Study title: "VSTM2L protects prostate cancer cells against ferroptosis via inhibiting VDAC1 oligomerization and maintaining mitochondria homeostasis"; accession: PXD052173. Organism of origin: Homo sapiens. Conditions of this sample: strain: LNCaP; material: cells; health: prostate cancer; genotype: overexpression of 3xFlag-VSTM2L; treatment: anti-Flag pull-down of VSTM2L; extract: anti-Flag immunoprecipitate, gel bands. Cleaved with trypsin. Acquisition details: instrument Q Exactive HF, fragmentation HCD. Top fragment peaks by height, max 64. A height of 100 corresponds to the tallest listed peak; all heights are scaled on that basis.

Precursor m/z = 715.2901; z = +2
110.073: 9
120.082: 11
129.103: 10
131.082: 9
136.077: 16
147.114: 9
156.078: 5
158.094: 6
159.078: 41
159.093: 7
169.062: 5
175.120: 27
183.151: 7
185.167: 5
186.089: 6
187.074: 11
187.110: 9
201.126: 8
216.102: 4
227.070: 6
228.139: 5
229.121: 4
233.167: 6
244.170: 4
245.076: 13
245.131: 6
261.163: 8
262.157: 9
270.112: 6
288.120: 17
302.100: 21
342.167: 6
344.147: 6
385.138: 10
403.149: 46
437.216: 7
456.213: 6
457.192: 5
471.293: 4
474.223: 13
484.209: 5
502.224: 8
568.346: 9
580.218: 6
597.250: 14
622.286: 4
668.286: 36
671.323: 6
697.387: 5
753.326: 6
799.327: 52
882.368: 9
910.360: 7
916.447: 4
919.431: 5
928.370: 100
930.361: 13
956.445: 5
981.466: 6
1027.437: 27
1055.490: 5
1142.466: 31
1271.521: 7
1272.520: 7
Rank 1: TGEDVEMAC[+57.0215]S[+27.9949]FR
Confidence: 0.90
Backbone bonds with an ion: 9 of 11; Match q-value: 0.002; Protein: V-set and transmembrane domain-containing protein 2-like protein (VSTM2L, Q96N03); Residues: 54-65; Order not fixed by the main ion series: T1-G2, S10-F11
Explained peaks: 928.370 is y7 | 799.327 is y6 | 403.149 is b4 | 159.078 is b2 | 668.286 is y5 | 1142.466 is y9 | 175.120 is y1 | 1027.437 is y8 | 302.100 is GED internal | 288.120 is b3 | 597.250 is y4 | 245.076 is ED internal | 474.223 is a5 | 120.082 is immonium F | 187.074 is GE internal | 385.138 is b4-H2O | 131.082 is a2 | 201.126 is VE-CO internal | 502.224 is b5 | 1272.520 is y10 isotope | 437.216 is y3 | 1271.521 is y10 | 910.360 is y7-H2O | 158.094 is y1-NH3 | 344.147 is EDV internal | 270.112 is b3-H2O | 580.218 is y4-NH3 | 227.070 is ED-H2O internal | 169.062 is GE-H2O internal | 484.209 is b5-H2O | 229.121 is VE internal